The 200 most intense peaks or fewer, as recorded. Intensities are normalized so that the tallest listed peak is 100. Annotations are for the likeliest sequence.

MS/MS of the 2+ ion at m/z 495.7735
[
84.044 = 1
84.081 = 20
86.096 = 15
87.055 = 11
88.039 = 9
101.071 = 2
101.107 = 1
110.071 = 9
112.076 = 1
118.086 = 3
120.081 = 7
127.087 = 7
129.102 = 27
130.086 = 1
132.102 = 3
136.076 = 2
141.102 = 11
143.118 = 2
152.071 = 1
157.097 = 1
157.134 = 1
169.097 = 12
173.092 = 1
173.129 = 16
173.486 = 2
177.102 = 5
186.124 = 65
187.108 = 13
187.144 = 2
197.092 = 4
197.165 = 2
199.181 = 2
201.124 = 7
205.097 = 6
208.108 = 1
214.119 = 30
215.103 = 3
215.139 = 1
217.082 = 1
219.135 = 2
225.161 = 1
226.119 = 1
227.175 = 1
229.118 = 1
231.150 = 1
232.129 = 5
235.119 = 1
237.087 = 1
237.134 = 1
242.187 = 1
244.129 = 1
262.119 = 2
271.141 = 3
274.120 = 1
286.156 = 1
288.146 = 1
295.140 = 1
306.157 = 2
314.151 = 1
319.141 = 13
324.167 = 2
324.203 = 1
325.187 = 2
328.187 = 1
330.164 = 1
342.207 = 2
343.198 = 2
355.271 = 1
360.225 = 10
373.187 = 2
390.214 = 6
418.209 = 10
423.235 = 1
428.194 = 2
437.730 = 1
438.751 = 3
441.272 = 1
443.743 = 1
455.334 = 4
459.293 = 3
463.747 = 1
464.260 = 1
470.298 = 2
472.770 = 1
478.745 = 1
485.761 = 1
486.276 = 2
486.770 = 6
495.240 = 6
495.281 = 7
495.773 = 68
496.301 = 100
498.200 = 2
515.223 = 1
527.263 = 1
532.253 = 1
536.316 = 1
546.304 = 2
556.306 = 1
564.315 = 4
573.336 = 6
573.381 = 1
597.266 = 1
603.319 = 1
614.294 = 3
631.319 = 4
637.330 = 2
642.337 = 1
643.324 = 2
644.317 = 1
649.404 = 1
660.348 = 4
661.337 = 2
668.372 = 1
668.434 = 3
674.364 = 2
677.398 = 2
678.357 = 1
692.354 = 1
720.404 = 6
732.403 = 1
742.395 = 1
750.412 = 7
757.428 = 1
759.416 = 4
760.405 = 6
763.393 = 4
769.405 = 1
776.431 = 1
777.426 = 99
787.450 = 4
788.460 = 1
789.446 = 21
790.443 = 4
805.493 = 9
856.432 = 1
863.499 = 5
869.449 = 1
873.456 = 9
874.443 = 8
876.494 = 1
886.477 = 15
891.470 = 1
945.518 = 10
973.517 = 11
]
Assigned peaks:
m/z 118.086: y1 +V
m/z 232.129: y2 +N
m/z 360.225: y3 +K
m/z 459.293: y4 +V
m/z 573.336: y5 +N
m/z 720.404: y6 +F
m/z 777.426: y7 +G
m/z 876.494: y8 +V
m/z 438.751: y8++
m/z 214.119: b2 +NV
m/z 271.141: b3 +G
m/z 418.209: b4 +F
m/z 532.253: b5 +N
m/z 631.319: b6 +V
m/z 759.416: b7 +K
m/z 873.456: b8 +N
m/z 215.103: y2-NH3
m/z 343.198: y3-NH3
m/z 556.306: y5-NH3
m/z 760.405: y7-NH3
m/z 197.092: b2-NH3
m/z 515.223: b5-NH3
m/z 614.294: b6-NH3
m/z 742.395: b7-NH3
m/z 856.432: b8-NH3
m/z 87.055: a1
m/z 186.124: a2
m/z 390.214: a4
m/z 486.770: parent-H2O++
m/z 495.773: parent++
m/z 129.102: int VG-CO
m/z 157.097: int VG
m/z 177.102: int GF-CO
m/z 205.097: int GF
m/z 262.119: int FN
m/z 319.141: int GFN
m/z 84.081: K-NH3 immonium
m/z 101.107: K immonium
m/z 120.081: F immonium
Peptide call: NVGFNVKNV (confidence 0.99)
Modifications: none
Error: +3.0 ppm
Bond coverage: 8 of 8
Order not fixed by the main ion series: none
Probable second peptide in the scan: KLLDVVHPA/2 at m/z 496.30, with y2 187.108, b2 242.187, y3 324.167, b3 355.271, y4 423.235, b4 470.298, y6 637.330, b6 668.434, y7 750.412, b7 805.493, y8 863.499

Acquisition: The material is from Homo sapiens. The sample: run type: fraction series; strain: SK-N-MC expressing HLA-A*02:01; material: cells; health: Ewing sarcoma; treatment: untreated; extract: HLA class I peptides (bb7.2 immunoprecipitation); fraction: 8. There was no protease digestion in this experiment. What were the spectra measured on? Orbitrap Fusion.